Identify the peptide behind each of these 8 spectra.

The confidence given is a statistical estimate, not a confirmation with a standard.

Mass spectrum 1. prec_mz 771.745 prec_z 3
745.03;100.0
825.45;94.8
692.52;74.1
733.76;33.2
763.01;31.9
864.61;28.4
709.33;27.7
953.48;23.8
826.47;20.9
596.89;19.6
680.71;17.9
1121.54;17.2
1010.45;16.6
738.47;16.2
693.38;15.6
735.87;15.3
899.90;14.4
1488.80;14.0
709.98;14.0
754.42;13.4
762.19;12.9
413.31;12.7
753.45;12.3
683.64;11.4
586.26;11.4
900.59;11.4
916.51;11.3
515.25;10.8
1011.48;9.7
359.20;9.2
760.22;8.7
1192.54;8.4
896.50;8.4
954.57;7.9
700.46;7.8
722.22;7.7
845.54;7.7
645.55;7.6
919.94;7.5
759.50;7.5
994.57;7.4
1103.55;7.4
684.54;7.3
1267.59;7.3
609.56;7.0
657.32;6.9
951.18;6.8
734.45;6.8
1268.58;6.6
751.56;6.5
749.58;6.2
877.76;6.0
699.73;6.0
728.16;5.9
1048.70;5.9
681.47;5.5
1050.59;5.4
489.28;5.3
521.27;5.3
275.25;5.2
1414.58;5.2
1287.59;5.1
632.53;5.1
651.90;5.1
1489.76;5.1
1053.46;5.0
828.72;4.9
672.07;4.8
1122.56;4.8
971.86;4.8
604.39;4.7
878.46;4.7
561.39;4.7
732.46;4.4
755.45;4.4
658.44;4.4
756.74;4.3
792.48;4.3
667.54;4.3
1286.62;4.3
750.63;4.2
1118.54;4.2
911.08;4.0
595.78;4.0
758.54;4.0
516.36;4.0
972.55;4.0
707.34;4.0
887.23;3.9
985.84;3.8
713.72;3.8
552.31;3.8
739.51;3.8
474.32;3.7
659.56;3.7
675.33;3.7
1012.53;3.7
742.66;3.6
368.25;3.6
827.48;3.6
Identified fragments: [(515.25, "y5"), (586.26, "y6 +A"), (657.32, "y7 +A"), (825.45, "y9 +PA"), (413.31, "y9^2+"), (896.50, "y10 +A"), (953.48, "y11 +G"), (1192.54, "y14 +PAA"), (596.89, "y14^2+"), (632.53, "y15^2+ +A"), (1050.59, "b13"), (1121.54, "b14 +A"), (680.71, "b17^2+ +PAA"), (709.33, "b18^2+ +G"), (1488.80, "b19 +A"), (745.03, "b19^2+"), (864.61, "b22^2+ +PAA"), (899.90, "b23^2+ +A"), (878.46, "y10-18"), (735.87, "b19-18^2+"), (516.36, "y5 isotope"), (826.47, "y9 isotope"), (954.57, "y11 isotope"), (1122.56, "b14 isotope"), (1489.76, "b19 isotope")]
Rank 1: LASVPSGGPAAAAAPAAGAPAAAPAEAK, probability 0.90
Molecular formula: C101H165N29O33; Calculated mass: 2312.2125 Da

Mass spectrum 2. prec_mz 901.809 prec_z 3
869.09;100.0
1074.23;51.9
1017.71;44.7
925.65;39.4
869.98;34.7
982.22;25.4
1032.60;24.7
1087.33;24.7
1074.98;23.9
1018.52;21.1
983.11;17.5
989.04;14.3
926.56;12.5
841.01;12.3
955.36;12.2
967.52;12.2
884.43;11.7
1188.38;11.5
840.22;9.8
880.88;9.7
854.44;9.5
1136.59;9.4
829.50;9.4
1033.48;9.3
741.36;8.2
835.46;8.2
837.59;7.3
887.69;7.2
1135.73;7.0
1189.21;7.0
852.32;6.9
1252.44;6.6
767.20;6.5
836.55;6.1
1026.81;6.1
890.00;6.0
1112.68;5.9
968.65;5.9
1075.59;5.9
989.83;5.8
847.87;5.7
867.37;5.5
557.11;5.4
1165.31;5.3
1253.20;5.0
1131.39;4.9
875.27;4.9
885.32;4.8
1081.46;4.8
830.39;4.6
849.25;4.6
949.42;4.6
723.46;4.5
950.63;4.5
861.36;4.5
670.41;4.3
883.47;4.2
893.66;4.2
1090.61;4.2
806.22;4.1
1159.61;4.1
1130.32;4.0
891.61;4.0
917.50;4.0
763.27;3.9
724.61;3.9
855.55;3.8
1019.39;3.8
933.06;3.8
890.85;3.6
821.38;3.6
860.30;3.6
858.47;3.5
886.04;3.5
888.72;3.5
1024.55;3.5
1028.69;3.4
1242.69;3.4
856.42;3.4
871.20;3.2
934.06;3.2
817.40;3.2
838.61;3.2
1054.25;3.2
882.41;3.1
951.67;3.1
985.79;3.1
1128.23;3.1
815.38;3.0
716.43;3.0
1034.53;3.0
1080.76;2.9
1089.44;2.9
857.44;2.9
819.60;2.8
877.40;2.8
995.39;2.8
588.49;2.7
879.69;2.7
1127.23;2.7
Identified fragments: [(840.22, "y14^2+"), (869.09, "y15^2+ +G"), (925.65, "y16^2+ +L"), (982.22, "y17^2+ +I"), (1017.71, "y18^2+ +A"), (1074.23, "y19^2+ +I"), (1188.38, "y21^2+ +DI"), (835.46, "y22^3+ +Q"), (670.41, "b6"), (741.36, "b7 +A"), (854.44, "b8 +I"), (967.52, "b9 +L"), (1024.55, "b10 +G"), (855.55, "b8 isotope"), (968.65, "b9 isotope")]
Rank 1: SLQDIIAILGM[+15.9949]DELSEEDKLTVVR, probability 0.99
Molecular formula: C116H199N29O42S; Calculated mass: 2702.4048 Da

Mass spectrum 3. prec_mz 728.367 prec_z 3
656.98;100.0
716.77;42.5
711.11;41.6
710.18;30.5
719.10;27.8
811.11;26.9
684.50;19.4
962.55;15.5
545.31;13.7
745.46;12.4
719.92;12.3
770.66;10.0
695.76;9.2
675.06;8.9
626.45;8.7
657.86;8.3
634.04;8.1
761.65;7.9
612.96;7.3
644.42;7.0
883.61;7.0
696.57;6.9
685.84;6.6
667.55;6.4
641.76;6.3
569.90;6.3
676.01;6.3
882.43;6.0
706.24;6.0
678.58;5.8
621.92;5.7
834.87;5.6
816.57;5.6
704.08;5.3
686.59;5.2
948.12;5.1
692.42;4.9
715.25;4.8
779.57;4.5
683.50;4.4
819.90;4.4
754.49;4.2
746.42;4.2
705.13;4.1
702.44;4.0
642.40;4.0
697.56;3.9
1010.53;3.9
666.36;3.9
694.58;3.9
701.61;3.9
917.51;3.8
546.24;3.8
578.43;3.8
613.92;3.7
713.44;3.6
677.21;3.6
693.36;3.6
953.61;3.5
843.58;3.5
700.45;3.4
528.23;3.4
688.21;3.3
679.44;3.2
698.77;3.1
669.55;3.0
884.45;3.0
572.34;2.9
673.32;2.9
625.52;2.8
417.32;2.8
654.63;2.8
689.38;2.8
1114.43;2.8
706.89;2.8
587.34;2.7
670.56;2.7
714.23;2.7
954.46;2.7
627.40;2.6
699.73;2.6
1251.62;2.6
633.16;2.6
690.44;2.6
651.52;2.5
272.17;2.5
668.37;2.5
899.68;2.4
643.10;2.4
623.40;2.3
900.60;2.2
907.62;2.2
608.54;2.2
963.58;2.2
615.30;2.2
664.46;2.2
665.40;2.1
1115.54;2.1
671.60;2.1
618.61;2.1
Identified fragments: [(417.32, "y3 +QNR"), (545.31, "y4 +Q"), (644.42, "y5 +V"), (745.46, "y6 +T"), (816.57, "y7 +A"), (917.51, "y8 +T"), (626.45, "b5"), (754.49, "b6 +Q"), (882.43, "b7 +Q"), (1010.53, "b8 +Q"), (634.04, "b10^2+ +QQ"), (684.50, "b11^2+ +T"), (962.55, "y16-18^2+"), (711.11, "b12-18^2+"), (811.11, "b14-18^2+"), (770.66, "b13^2+ or y13-18^2+"), (546.24, "y4 isotope"), (746.42, "y6 isotope")]
Rank 1: LQQQQQQQQQTATVQQNR, probability 0.99
Molecular formula: C87H147N33O33; Calculated mass: 2182.0839 Da

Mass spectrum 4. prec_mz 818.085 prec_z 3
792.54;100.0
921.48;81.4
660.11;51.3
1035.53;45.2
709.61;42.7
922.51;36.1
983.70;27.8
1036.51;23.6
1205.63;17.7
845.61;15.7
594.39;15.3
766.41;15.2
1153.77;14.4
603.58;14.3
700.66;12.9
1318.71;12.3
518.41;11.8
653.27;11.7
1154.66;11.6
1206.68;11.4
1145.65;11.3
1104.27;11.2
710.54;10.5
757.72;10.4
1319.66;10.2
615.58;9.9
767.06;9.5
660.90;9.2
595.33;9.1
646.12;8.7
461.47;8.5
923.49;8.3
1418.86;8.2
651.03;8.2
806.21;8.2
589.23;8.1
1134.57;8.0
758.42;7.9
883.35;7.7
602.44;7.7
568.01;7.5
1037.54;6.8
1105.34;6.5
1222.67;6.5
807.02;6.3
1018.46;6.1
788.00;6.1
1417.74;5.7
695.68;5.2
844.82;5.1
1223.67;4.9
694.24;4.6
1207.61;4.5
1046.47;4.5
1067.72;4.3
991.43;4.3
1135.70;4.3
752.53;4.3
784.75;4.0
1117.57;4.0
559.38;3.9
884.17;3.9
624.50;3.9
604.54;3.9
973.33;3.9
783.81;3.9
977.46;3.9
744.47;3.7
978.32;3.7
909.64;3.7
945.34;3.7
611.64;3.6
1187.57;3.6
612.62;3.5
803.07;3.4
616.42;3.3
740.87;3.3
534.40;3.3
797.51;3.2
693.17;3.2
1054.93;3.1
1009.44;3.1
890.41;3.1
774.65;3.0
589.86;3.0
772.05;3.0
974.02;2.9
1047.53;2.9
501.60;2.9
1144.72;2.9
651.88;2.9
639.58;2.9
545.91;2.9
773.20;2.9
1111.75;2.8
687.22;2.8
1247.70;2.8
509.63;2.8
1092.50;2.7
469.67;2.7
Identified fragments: [(921.48, "y8"), (461.47, "y8^2+"), (1035.53, "y9 +N"), (518.41, "y9^2+"), (1134.57, "y10 +V"), (568.01, "y10^2+"), (1247.70, "y11 +I"), (624.50, "y11^2+"), (1111.75, "y19^2+"), (991.43, "b8"), (1092.50, "b9 +T"), (1205.63, "b10 +L"), (603.58, "b10^2+"), (1318.71, "b11 +I"), (660.11, "b11^2+"), (1417.74, "b12 +V"), (709.61, "b12^2+"), (766.41, "b13^2+ +N"), (1104.27, "b19^2+"), (1153.77, "b20^2+ +V"), (615.58, "y11-18^2+"), (1187.57, "b10-18"), (594.39, "b10-18^2+"), (651.03, "b11-18^2+"), (700.66, "b12-18^2+"), (922.51, "y8 isotope"), (1036.51, "y9 isotope"), (1135.70, "y10 isotope"), (1206.68, "b10 isotope"), (1319.66, "b11 isotope")]
Rank 1: DDVFTHLYTLIVNPDNSYVVK, probability 0.99
Molecular formula: C113H170N26O35; Calculated mass: 2451.2322 Da

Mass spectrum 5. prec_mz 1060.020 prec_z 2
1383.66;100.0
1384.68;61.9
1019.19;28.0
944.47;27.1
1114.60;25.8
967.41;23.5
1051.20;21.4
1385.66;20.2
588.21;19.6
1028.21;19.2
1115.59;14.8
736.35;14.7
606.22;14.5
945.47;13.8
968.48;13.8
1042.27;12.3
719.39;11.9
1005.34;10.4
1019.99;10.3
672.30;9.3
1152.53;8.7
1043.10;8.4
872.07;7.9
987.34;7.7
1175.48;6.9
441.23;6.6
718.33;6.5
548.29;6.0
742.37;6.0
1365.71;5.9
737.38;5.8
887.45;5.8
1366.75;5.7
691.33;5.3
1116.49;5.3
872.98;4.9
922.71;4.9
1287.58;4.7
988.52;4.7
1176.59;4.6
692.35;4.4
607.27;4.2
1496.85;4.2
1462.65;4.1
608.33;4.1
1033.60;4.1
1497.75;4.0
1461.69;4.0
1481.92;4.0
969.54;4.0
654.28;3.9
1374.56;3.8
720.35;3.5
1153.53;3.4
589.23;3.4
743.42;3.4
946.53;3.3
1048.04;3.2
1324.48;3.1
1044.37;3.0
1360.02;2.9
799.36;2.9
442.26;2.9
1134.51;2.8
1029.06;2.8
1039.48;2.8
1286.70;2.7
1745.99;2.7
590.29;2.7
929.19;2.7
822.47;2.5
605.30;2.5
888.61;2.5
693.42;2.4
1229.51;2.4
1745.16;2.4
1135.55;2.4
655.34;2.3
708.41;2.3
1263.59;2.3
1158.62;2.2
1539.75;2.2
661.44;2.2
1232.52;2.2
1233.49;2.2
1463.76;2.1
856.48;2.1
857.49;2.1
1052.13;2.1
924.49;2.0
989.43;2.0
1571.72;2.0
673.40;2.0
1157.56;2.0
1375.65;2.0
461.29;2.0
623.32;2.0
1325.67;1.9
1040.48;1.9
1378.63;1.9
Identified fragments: [(461.29, "y4"), (548.29, "y5 +S"), (661.44, "y6 +I"), (887.45, "y8 +PE"), (944.47, "y9 +G"), (1114.60, "y11 +GI"), (1229.51, "y12 +D"), (1286.70, "y13 +G"), (1383.66, "y14 +P"), (1496.85, "y15 +I"), (822.47, "y16^2+ +M[+15.9949]"), (736.35, "b6"), (1005.34, "b9 +PGD"), (1175.48, "b11 +GI"), (1232.52, "b12 +G"), (1571.72, "b15 +PEI"), (1039.48, "y10-18"), (1365.71, "y14-18"), (605.30, "b5-18"), (606.22, "b5-17"), (718.33, "b6-18"), (719.39, "b6-17"), (987.34, "b9-18"), (1044.37, "b10-18"), (1157.56, "b11-18"), (1051.20, "prec-18^2+"), (607.27, "b5-17 isotope"), (720.35, "b6-17 isotope"), (737.38, "b6 isotope"), (888.61, "y8 isotope"), (945.47, "y9 isotope"), (1115.59, "y11 isotope"), (1176.59, "b11 isotope"), (1366.75, "y14-18 isotope"), (1384.68, "y14 isotope"), (1497.75, "y15 isotope")]
Rank 1: QM[+15.9949]VTM[+15.9949]IPGDGIGPEISQSVK, probability 0.99
Molecular formula: C89H151N23O32S2; Calculated mass: 2118.0337 Da

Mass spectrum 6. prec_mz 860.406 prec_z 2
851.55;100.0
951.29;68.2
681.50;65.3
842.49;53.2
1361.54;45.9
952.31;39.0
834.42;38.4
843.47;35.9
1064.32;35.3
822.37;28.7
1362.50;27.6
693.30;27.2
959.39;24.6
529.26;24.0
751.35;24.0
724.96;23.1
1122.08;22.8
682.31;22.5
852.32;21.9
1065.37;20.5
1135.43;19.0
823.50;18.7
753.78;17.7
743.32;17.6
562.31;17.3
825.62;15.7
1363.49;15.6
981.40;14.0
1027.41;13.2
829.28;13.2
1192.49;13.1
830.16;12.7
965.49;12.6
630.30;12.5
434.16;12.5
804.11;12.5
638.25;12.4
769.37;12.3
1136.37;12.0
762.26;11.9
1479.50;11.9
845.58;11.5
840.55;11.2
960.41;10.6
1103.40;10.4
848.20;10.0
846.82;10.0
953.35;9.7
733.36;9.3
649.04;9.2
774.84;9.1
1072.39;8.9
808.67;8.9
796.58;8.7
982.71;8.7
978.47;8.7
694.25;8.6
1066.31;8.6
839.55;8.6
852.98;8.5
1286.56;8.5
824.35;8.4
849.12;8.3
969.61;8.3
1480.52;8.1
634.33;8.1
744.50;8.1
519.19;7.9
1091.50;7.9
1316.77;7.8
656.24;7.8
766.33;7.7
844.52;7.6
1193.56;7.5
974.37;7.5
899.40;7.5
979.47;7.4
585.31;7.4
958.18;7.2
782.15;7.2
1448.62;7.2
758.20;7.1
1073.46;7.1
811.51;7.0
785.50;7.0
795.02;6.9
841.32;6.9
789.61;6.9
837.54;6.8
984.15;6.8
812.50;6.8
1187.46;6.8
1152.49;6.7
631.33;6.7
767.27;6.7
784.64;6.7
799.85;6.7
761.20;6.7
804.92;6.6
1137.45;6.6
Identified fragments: [(434.16, "y3 +QMR"), (562.31, "y4 +Q"), (693.30, "y5 +M"), (822.37, "y6 +E"), (951.29, "y7 +E"), (1064.32, "y8 +I"), (1135.43, "y9 +A"), (1361.54, "y11 +PE"), (681.50, "y11^2+"), (1448.62, "y12 +S"), (724.96, "y12^2+"), (585.31, "b6"), (656.24, "b7 +A"), (769.37, "b8 +I"), (1027.41, "b10 +EE"), (1286.56, "b12 +MQ"), (766.33, "y13-18^2+"), (638.25, "b7-18"), (751.35, "b8-18"), (851.55, "prec-18^2+"), (694.25, "y5 isotope"), (823.50, "y6 isotope"), (952.31, "y7 isotope"), (1065.37, "y8 isotope"), (1136.37, "y9 isotope"), (1362.50, "y11 isotope")]
Rank 1: IGTSPEAIEEMQQMR, probability 0.99
Molecular formula: C70H118N20O26S2; Calculated mass: 1718.7968 Da

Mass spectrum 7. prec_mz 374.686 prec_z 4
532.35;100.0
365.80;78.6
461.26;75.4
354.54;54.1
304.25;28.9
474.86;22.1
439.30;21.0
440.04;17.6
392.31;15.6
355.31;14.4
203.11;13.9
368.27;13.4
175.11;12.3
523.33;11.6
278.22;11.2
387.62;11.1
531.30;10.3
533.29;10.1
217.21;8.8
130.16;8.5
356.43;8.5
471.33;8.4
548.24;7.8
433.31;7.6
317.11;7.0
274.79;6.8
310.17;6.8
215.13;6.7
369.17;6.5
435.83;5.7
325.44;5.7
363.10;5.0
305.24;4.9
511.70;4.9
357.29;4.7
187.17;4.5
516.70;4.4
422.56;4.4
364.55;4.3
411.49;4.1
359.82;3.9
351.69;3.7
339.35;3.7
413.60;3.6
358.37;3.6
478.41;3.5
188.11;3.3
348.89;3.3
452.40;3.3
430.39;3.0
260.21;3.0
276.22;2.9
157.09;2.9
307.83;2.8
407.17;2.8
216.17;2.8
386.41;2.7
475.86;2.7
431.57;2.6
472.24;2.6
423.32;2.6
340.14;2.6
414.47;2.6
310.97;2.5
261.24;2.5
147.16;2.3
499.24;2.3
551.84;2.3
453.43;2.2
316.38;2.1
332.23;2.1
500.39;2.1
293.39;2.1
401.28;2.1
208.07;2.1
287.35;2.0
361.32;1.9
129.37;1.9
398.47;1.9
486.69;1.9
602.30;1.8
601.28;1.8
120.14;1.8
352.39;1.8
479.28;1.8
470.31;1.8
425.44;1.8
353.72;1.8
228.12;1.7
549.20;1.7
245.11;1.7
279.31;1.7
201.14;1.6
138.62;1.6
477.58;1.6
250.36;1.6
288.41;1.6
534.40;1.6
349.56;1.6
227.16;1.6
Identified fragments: [(147.16, "y1 +K"), (278.22, "y2 +M"), (439.30, "y7^2+"), (474.86, "y8^2+ +A"), (532.35, "y9^2+ +D"), (304.25, "b2 +RF"), (433.31, "b3 +E"), (217.21, "b3^2+"), (548.24, "b4 +D"), (130.16, "y1-17"), (523.33, "y9-18^2+"), (531.30, "b4-17"), (365.80, "b6-18^2+ or y6-18^2+"), (549.20, "b4 isotope")]
Rank 1: RFEDAEVQKDMK, probability 0.99
Molecular formula: C63H102N18O22S; Calculated mass: 1494.7137 Da

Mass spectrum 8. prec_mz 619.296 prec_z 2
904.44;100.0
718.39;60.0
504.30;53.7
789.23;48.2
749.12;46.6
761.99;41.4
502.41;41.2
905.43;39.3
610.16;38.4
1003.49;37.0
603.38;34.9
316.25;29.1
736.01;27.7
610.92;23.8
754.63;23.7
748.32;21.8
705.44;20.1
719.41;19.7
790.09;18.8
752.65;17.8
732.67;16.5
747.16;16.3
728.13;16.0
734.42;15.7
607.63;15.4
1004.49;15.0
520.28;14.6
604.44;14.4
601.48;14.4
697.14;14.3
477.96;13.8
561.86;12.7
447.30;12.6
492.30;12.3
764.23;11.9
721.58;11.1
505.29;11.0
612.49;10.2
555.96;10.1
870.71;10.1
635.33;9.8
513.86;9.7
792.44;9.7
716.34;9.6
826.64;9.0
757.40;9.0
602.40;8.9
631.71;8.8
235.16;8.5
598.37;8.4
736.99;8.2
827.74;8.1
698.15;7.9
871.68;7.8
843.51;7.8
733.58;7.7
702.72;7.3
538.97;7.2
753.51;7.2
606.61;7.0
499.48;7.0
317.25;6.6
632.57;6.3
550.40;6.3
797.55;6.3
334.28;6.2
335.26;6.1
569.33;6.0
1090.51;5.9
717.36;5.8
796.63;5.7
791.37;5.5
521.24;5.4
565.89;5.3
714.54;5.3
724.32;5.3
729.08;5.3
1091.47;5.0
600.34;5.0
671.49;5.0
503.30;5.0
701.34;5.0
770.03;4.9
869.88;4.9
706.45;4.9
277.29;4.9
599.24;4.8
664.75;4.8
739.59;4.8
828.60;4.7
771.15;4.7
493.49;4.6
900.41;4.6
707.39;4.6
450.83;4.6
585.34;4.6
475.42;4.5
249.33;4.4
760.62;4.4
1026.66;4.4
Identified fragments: [(447.30, "y4"), (504.30, "y5 +G"), (603.38, "y6 +V"), (718.39, "y7 +D"), (904.44, "y8 +W"), (1003.49, "y9 +V"), (502.41, "y9^2+"), (1090.51, "y10 +S"), (235.16, "b2 +FS"), (334.28, "b3 +V"), (520.28, "b4 +W"), (635.33, "b5 +D"), (734.42, "b6 +V"), (791.37, "b7 +G"), (585.34, "y6-18"), (701.34, "y7-17"), (316.25, "b3-18"), (716.34, "b6-18"), (492.30, "a4"), (610.16, "prec-18^2+"), (505.29, "y5 isotope"), (521.24, "b4 isotope"), (604.44, "y6 isotope"), (717.36, "b6-18 isotope"), (719.41, "y7 isotope"), (905.43, "y8 isotope"), (1004.49, "y9 isotope")]
Rank 1: FSVWDVGGQDK, probability 0.99
Molecular formula: C56H80N14O18; Calculated mass: 1236.5775 Da

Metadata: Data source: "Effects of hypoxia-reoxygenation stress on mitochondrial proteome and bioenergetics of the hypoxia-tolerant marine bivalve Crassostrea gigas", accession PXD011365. The biological material was derived from Magallana gigas. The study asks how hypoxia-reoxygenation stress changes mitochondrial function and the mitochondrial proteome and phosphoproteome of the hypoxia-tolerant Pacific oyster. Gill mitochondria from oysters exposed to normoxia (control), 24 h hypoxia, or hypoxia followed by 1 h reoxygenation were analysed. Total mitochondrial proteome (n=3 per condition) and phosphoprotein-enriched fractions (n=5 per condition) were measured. Digestion: trypsin. Fragment masses are of low resolution, good to about 0.5 m/z.